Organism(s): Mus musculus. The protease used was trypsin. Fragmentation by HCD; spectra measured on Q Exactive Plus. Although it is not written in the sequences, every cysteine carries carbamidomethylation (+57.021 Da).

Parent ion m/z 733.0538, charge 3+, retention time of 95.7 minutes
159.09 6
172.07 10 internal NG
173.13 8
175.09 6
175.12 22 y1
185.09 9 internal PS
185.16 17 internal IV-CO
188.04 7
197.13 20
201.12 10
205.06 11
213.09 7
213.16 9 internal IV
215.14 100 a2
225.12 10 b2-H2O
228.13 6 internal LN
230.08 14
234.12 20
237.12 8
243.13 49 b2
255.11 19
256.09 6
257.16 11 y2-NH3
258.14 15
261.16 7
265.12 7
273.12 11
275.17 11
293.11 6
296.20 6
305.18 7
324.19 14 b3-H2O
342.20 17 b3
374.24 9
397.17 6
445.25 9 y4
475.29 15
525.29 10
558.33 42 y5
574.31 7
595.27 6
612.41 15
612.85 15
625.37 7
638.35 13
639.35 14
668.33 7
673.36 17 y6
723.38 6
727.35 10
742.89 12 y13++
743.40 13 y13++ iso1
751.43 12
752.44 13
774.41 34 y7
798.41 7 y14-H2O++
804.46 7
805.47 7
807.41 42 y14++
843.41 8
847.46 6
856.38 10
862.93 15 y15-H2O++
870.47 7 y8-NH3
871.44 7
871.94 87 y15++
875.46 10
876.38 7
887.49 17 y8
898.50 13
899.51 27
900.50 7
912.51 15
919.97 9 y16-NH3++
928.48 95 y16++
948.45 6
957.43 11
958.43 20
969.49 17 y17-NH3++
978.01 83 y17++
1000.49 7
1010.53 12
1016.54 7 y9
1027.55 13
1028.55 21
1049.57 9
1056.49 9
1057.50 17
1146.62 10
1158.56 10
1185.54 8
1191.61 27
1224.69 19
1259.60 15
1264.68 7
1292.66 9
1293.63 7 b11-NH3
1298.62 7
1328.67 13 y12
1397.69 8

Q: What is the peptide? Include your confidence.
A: EIVIEERPSQELTDLNGVR, 99%

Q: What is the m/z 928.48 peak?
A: The peak at m/z 928.48 is assigned to y16++, which represents the last 16 residues (IEERPSQELTDLNGVR), charge 2+.

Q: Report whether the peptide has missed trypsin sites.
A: It has none.

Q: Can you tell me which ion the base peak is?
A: mz=215.14; ion=a2; description=the first 2 residues (EI), charge 1+, minus CO